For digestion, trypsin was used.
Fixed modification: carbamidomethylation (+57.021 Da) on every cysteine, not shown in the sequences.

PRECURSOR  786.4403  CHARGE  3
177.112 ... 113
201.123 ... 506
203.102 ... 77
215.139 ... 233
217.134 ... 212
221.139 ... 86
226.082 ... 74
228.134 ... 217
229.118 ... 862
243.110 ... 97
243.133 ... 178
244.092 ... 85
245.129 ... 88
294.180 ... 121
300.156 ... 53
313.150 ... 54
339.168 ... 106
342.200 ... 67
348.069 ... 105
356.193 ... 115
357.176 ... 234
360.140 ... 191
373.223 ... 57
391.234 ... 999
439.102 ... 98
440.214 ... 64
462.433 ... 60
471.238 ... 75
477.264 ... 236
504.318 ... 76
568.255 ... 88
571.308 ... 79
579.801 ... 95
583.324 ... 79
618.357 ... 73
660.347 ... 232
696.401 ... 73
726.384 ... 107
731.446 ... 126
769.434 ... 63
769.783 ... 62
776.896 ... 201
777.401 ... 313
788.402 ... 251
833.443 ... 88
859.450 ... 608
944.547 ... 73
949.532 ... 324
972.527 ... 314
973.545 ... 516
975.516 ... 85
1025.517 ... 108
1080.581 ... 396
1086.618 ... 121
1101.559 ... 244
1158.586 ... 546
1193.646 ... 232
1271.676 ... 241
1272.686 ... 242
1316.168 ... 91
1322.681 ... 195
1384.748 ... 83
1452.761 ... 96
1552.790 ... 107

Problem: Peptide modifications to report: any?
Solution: Negative.

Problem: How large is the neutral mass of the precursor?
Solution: Result 2356.299 Da; calc: (m/z − 1.00728) × 3.

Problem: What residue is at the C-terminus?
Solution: K (lysine).

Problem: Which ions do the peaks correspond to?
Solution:
- y2 +FK, 294.180
- y3 +P, 391.234
- y4 +I, 504.318
- y5 +N, 618.357
- y6 +L, 731.446
- y8 +NQ, 973.545
- y9 +L, 1086.618
- b5, 660.347
- b6 +Q, 788.402
- b7 +A, 859.450
- b8 +I, 972.527
- b9 +E, 1101.559
- b10 +G, 1158.586
- b10++, 579.801
- b11 +L, 1271.676
- b12 +L, 1384.748
- y3-H2O, 373.223
- b17-NH3++, 975.516
- int. IEG, 300.156
- int. LNQ, 356.193
- b11 isotope, 1272.686

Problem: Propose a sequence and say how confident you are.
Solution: VFYHLQAIEGLLNQLNIPFK
Posterior probability: 99%

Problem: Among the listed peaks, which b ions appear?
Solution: b5, b6, b7, b8, b9, b10, b11 and b12.

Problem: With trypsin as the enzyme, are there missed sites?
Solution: None.

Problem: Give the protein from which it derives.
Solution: Purine-nucleoside phosphorylase (EC518_00225, A0A438Y1B3, Helicobacter pylori), residues 233 to 252; it is shared, with other genes numbering 34.